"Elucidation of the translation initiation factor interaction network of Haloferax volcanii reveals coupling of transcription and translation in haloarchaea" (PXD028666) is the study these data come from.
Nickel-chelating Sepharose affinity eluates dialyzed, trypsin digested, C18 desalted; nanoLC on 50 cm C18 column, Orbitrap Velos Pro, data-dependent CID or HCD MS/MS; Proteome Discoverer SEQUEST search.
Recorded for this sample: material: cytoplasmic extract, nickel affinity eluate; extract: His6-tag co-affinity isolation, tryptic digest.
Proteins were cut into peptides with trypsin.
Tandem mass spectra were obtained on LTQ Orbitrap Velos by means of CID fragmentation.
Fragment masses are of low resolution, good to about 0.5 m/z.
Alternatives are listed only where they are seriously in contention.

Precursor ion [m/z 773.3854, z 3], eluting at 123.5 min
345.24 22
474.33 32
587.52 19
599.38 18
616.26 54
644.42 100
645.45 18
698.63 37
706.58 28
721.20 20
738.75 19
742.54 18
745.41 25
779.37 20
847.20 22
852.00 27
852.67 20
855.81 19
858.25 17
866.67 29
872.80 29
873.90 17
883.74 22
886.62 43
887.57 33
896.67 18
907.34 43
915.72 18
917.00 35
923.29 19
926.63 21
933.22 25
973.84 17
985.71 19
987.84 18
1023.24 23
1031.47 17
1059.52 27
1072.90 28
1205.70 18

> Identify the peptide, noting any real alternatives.
[+42.0106]-SQDNEYGAGQIQVLEGLEAVR (prob. 90%)

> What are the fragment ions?
- y3, 345.24
- y4, 474.33
- y5, 587.52
- b5, 616.26
- y6, 644.42
- y6 M+1, 645.45
- y13^2, 706.58
- b6, 779.37
- y16^2, 852.00
- b16^2, 866.67
- y8, 886.62
- b8, 907.34
- b17^2, 923.29
- y18^2, 973.84
- y9, 985.71
- b18^2, 987.84
- b19^2, 1023.24
- y19^2, 1031.47
- b20^2, 1072.90
- b11, 1205.70

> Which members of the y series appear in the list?
y3, y4, y5, y6, y8, y9, y13, y16, y18 and y19.